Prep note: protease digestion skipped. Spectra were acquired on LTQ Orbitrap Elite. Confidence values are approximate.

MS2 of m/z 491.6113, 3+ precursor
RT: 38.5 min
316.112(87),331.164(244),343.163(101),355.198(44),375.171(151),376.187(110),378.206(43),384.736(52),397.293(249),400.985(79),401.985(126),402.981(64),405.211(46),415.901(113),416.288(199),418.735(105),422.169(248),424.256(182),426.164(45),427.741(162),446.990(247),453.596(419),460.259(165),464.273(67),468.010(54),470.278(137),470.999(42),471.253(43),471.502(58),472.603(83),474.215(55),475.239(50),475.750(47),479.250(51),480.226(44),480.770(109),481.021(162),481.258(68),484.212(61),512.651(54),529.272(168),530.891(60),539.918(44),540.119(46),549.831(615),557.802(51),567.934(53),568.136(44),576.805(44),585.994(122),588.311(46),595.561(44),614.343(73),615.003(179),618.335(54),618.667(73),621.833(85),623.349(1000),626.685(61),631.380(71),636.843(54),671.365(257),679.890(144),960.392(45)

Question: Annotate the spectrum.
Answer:
| m/z | ion |
|---|---|
| 416.288 | y4 |
| 631.380 | y6 |
| 549.831 | y10^2 |
| 623.349 | y11^2 |
| 415.901 | y11^3 |
| 679.890 | y12^2 |
| 453.596 | y12^3 |
| 472.603 | y13^3 |
| 375.171 | b4 |
| 529.272 | b10^2 |
| 621.833 | b12^2 |
| 671.365 | b13^2 |
| 424.256 | b5-CH4SO |
| 470.278 | parent-CH4SO^3 |
| 355.198 | PEK internal |

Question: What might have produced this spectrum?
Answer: GGIM[Oxidation]LPEKSQGKVL
Confidence: firm, 99%
Other candidates: none found